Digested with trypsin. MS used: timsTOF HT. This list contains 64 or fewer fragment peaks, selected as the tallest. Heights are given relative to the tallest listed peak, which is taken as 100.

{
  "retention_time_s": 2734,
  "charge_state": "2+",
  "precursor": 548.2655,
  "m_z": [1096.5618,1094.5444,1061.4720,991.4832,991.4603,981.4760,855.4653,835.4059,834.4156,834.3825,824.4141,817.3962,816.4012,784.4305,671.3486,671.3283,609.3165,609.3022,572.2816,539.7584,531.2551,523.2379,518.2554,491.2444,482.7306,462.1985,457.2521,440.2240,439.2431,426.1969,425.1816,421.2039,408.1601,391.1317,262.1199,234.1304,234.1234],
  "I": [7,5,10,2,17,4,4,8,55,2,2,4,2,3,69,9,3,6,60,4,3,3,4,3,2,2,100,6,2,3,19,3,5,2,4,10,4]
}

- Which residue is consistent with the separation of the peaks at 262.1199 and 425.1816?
  Subtraction gives 163.0617, which matches the residue mass of tyrosine (Y) (163.0633).

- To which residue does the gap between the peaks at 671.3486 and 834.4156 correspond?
  The separation is 163.0670, consistent with tyrosine (Y) at residue mass 163.0633.

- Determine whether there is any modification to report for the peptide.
  Modifications to report: none.

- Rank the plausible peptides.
  NFYVDPQGR, probability 99%

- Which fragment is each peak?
  * 234.1234 = a2+
* 262.1199 = b2+
* 408.1601 = b3-NH3+
* 425.1816 = b3+
* 439.2431 = y4-H2O+
* 440.2240 = y4-NH3+
* 457.2521 = y4+
* 482.7306 = y8-NH3++
* 491.2444 = y8++
* 539.7584 = prec-NH3++
* 572.2816 = y5+
* 671.3486 = y6+
* 816.4012 = y7-H2O+
* 817.3962 = y7-NH3+
* 834.4156 = y7+
* 981.4760 = y8+

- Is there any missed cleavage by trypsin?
  Count: 0.

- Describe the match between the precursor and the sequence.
  The computed m/z is 548.2645; the error is therefore +1.8 ppm.

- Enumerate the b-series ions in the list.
  b2 and b3.

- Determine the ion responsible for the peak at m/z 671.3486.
  What appears at m/z 671.3486 is y6+, namely the last 6 residues (VDPQGR), charge 1+.